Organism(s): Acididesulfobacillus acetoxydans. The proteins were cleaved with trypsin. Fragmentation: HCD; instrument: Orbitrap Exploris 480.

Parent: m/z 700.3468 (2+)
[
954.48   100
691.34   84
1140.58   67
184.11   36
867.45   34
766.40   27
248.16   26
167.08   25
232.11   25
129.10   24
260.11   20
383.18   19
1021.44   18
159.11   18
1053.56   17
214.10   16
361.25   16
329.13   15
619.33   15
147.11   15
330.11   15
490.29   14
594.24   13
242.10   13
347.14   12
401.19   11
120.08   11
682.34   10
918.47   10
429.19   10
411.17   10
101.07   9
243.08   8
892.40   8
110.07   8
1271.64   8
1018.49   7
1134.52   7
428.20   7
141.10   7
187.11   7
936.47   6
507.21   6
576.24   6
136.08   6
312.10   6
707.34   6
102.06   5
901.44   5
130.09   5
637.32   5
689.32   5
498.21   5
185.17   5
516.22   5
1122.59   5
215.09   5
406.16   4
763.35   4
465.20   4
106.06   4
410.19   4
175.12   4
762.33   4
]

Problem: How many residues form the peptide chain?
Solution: Peptide length = 12 residues.

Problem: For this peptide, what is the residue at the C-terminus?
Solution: K, that is, lysine.

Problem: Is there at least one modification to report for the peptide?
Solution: No modification to report.

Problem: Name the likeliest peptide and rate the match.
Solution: QMSVSTFEEITK
ID confidence: 99%

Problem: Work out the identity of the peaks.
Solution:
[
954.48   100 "y8"
691.34   84 "prec-18(2+)"
1140.58   67 "y10"
184.11   36 "unknown"
867.45   34 "y7"
766.40   27 "y6"
248.16   26 "y2"
167.08   25 "unknown"
232.11   25 "a2"
129.10   24 "y1-18"
260.11   20 "b2"
383.18   19 "unknown"
1021.44   18 "b9-18"
159.11   18 "internal SV-28"
1053.56   17 "y9"
214.10   16 "unknown"
361.25   16 "y3"
329.13   15 "b3-18"
619.33   15 "y5"
147.11   15 "y1"
330.11   15 "b3-17"
490.29   14 "y4"
594.24   13 "unknown"
242.10   13 "b2-18"
347.14   12 "b3"
401.19   11 "unknown"
120.08   11 "imm F"
682.34   10 "unknown"
918.47   10 "unknown"
429.19   10 "b4-17"
411.17   10 "unknown"
101.07   9 "a1"
243.08   8 "b2-17"
892.40   8 "unknown"
110.07   8 "unknown"
1271.64   8 "unknown"
1018.49   7 "unknown"
1134.52   7 "b10-18"
428.20   7 "b4-18"
141.10   7 "unknown"
187.11   7 "internal SV"
936.47   6 "y8-18"
507.21   6 "internal TFEE"
576.24   6 "unknown"
136.08   6 "unknown"
312.10   6 "unknown"
707.34   6 "unknown"
102.06   5 "imm E"
901.44   5 "unknown"
130.09   5 "y1-17"
637.32   5 "unknown"
689.32   5 "unknown"
498.21   5 "unknown"
185.17   5 "unknown"
516.22   5 "b5-17"
1122.59   5 "unknown"
215.09   5 "unknown"
406.16   4 "unknown"
763.35   4 "b7-18"
465.20   4 "internal STFE"
106.06   4 "unknown"
410.19   4 "unknown"
175.12   4 "unknown"
762.33   4 "unknown"
]

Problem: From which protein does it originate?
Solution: Large ribosomal subunit protein uL2 (rplB, A0A8S0WLR4), residues 15 to 26.

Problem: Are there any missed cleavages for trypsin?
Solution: Count: 0.